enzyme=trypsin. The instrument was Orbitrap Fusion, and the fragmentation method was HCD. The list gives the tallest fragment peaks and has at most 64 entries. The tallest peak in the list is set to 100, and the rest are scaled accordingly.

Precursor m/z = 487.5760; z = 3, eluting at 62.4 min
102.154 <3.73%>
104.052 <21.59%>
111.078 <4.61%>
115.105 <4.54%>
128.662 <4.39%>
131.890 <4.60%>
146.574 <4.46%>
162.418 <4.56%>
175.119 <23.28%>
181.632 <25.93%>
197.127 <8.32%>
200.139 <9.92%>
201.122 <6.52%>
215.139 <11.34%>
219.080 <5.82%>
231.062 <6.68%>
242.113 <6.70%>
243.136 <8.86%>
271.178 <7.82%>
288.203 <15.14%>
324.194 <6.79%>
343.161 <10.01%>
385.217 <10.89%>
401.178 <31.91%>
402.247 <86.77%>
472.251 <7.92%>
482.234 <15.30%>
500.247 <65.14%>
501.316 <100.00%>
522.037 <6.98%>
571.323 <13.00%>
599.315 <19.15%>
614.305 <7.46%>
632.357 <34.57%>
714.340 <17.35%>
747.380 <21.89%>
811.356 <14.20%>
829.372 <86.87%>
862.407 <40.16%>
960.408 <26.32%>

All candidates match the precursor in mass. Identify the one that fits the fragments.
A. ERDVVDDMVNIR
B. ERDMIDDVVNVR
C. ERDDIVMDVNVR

A. The b and y ions that match come to 13 for A, 2 for B and 2 for C.

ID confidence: 99%
Ions assigned: 104.052 [immonium M], 175.119 [y1], 231.062 [DD internal], 242.113 [b4-NH3^2], 271.178 [y2-NH3], 288.203 [y2], 385.217 [y3-NH3], 401.178 [b3], 402.247 [y3], 472.251 [a4], 482.234 [b4-H2O], 500.247 [b4], 501.316 [y4], 571.323 [a5], 599.315 [b5], 632.357 [y5], 714.340 [b6], 747.380 [y6], 811.356 [b7-H2O], 829.372 [b7], 862.407 [y7], 960.408 [b8]